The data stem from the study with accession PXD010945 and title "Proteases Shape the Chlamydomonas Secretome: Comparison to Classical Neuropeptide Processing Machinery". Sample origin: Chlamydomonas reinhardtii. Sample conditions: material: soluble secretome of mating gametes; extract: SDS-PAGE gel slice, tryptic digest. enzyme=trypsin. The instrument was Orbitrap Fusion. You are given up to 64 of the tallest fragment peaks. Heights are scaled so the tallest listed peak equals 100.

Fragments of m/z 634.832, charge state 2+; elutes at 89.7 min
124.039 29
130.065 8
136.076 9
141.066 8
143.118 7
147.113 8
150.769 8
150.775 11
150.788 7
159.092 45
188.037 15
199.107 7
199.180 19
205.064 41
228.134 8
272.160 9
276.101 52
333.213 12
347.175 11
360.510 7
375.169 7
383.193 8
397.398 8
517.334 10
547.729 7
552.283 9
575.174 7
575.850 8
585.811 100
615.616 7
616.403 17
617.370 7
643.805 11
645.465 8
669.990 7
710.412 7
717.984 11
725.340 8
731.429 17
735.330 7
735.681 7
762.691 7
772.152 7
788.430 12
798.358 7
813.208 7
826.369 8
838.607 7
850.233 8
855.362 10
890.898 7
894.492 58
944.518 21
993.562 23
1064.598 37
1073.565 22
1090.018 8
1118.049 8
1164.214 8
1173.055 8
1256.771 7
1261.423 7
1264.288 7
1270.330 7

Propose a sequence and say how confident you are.
GM[+15.9949]AVYDVLASVK
Certainty: 0.99

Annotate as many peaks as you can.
{"imm. Y": 136.076, "b2-CH4SO": 141.066, "y1": 147.113, "b2": 205.064, "internal-LAS": 272.160, "b3": 276.101, "y3": 333.213, "a4": 347.175, "b4": 375.169, "y5": 517.334, "y6": 616.403, "y7": 731.429, "y8": 894.492, "y9": 993.562, "y10": 1064.598}